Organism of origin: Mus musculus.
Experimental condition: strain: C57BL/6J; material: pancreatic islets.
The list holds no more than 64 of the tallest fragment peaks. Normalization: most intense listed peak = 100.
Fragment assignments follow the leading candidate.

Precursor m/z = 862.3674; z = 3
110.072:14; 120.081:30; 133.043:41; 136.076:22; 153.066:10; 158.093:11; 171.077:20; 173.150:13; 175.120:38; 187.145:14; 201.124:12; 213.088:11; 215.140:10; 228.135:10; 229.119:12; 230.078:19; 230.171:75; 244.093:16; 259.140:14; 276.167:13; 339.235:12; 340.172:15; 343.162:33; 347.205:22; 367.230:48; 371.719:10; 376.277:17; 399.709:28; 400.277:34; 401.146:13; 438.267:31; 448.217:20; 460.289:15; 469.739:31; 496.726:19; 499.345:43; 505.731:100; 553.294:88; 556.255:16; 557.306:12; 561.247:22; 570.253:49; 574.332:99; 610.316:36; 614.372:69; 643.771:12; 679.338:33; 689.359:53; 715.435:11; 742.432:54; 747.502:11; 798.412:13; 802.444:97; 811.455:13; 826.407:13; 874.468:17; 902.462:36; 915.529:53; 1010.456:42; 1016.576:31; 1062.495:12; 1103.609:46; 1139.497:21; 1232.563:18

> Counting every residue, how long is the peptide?
20 residues.

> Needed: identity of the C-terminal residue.
The residue is arginine (R).

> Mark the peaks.
y1 (175.120), y2 (276.167), y3 (347.205), y4 (460.289), y5 (574.332), y6 (689.359), y7 (802.444), y8 (915.529), y9 (1016.576), y10 (1103.609), b1 (367.230), b2 (438.267), b3 (553.294), b4 (610.316), y1-NH3 (158.093), y2-NH3 (259.140), y5-NH3 (557.306), b5-H3PO4 (679.338), b5-H3PO4 2+ (340.172), b6-H3PO4 (826.407), a1 (339.235), TI-CO internal (187.145), LD-CO internal (201.124), TI internal (215.140), NL internal (228.135), LD internal (229.119), DN internal (230.078), ADG internal (244.093), LDN internal (343.162), imm H (110.072), imm F (120.081), whole tag (230.171)

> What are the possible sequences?
[+229.1629]-HADGS[+79.9663]FS[+79.9663]DEM[+15.9949]STILDNLATR
How sure: strong
Runners-up: [+229.1629]-HADGS[+79.9663]FSDEM[+15.9949]S[+79.9663]TILDNLATR (very weak)
Localization is not certain.

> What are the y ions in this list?
y1, y2, y3, y4, y5, y6, y7, y8, y9 and y10.

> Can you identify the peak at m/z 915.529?
m/z 915.529 = y8; the last 8 residues (ILDNLATR), charge 1+.

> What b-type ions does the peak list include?
b1, b2, b3 and b4.

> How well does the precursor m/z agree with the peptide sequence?
Theoretical m/z = 862.3658, thus error = +1.8 ppm.